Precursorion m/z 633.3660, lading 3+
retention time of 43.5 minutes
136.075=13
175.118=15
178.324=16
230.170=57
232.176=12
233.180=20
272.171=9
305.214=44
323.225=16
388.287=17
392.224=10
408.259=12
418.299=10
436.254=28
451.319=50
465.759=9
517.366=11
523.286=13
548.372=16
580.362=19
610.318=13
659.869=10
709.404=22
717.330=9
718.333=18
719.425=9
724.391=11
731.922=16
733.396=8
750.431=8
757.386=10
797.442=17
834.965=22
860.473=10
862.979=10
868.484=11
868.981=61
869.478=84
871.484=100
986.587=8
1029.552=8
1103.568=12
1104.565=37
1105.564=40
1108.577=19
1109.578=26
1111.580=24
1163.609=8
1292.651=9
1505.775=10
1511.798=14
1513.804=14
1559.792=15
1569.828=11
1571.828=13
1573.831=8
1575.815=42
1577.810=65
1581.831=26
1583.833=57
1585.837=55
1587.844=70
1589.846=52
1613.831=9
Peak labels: 451.319 [y1 +K(tmtpro)] | 580.362 [y2 +E] | 709.404 [y3 +E] | 731.922 [y7^2] | 436.254 [b1 +(tmtpro)-M] | 523.286 [b2 +S] | 610.318 [b3 +S] | 757.386 [b4 +F] | 659.869 [b6^2 +K(tmtpro)E] | 724.391 [b7^2 +E] | 408.259 [a1] | 305.214 [cleaved tag]
Top candidate: (tmtpro)-MSSFK(tmtpro)EEK(tmtpro) - 0.90
Mods: a TMTpro tag on the N-terminus, a TMTpro tag on K5 and a TMTpro tag on K8
Calculated mass: 1897.0801 Da
Share of listed intensity explained: 17%
Bond coverage: 7 of 7
Protein: Scaffold attachment factor B2 (SAFB2, Q14151)
Protein's organism: Homo sapiens
Neutral mass: 1897.076 Da

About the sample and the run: Derived from Homo sapiens. The sample: strain: SK-N-BE(2)C; material: cells; medium: DMEM with 10% fetal bovine serum; mixed conditions: Regorafenib vs DMSO vehicle, DHODH shRNA knockdown vs LacZ control; fraction: fraction 7. The proteins were cleaved with trypsin. Mass spectrometer Orbitrap Fusion Lumos, fragmentation HCD.